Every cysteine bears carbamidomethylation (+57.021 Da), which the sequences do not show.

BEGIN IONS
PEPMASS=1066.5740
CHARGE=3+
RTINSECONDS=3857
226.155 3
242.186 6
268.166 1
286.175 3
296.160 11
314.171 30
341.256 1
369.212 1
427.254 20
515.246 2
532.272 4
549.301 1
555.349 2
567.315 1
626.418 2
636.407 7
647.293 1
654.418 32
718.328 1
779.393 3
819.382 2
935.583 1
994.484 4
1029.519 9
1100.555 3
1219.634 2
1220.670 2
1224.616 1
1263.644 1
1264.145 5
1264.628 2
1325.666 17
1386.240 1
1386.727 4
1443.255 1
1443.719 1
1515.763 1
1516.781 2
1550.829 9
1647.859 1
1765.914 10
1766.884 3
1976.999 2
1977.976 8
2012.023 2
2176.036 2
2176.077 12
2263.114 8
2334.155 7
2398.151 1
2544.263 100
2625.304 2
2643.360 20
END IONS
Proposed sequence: (ac)-ATVLKVPIASPTPDSQPKPQAPLTADQQEK
Confidence: 0.99
Other contenders: none in contention
Mods: acetylation on the N-terminus | Formula: C141H233N37O47 | Theoretical neutral mass: 3196.6980 Da | Intensity explained: 90% | Measured neutral mass: 3196.700 Da | Residues the ladder does not order: A1-V3, P7-I8, P11-T12, P13-D14, S15-Q16, P17-K18, P19-Q20, P22-L23, Q27-K30
Identified fragments: 226.155 (int(PK)); 242.186 (int(LK)); 286.175 (a3); 296.160 (b3-H2O); 314.171 (b3); 341.256 (int(VLK)); 369.212 (int(PIAS)); 427.254 (b4); 515.246 (y4-NH3); 532.272 (y4); 555.349 (b5); 567.315 (int(PIASPT)); 626.418 (a6); 636.407 (b6-H2O); 647.293 (y5); 654.418 (b6); 718.328 (y6); 819.382 (y7); 935.583 (b9); 1029.519 (y9); 1100.555 (y10); 1263.644 (y24-H2O 2+); 1264.145 (y24-NH3 2+); 1325.666 (y12); 1386.240 (y26 2+); 1550.829 (y14); 1765.914 (y16); 1977.976 (y18); 2176.077 (y20); 2263.114 (y21); 2334.155 (y22); 2544.263 (y24); 2643.360 (y25)

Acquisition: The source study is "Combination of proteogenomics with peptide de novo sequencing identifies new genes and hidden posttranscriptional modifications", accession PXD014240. Source organism: Sordaria macrospora. Conditions of this sample: strain: R19027 (wild type); genotype: wild type; genome: PRJNA391581; material: mycelium; time: 7 days; medium: BMM liquid medium; method: trypsin digestion, pH 8. Enzyme: trypsin.